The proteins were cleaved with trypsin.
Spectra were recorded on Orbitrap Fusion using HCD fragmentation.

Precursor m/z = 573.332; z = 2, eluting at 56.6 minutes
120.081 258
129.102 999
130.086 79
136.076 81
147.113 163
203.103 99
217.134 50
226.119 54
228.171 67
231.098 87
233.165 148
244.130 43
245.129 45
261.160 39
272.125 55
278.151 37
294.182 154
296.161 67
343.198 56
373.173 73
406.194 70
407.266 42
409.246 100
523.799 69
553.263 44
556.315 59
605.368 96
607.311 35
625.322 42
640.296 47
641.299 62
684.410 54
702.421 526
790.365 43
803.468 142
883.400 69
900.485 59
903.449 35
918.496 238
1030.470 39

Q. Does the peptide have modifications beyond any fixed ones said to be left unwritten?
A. None.

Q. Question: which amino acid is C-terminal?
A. That is lysine (K).

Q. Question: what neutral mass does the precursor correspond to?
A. With 1.00728 as the proton mass, (m/z − 1.00728) × 2 = 1144.649 Da.

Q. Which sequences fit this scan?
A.
1) VKDTPPTLFK - confident

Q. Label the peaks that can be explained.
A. immonium F at 120.08; y1-18 at 129.10; y1-17 at 130.09; y1 at 147.11; b2 at 228.17; internal LF-28 at 233.17; internal KD at 244.13; internal LF at 261.16; internal TPP-18 at 278.15; y2 at 294.18; internal TPP at 296.16; b3 at 343.20; y3 at 407.27; internal PPTL at 409.25; y9(2+) at 523.80; internal PPTLF at 556.32; y5 at 605.37; y6-18 at 684.41; y6 at 702.42; y7 at 803.47; y8-18 at 900.49; y8 at 918.50

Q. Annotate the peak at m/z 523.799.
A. It is y9(2+) at m/z 523.799: the last 9 residues (KDTPPTLFK), charge 2+.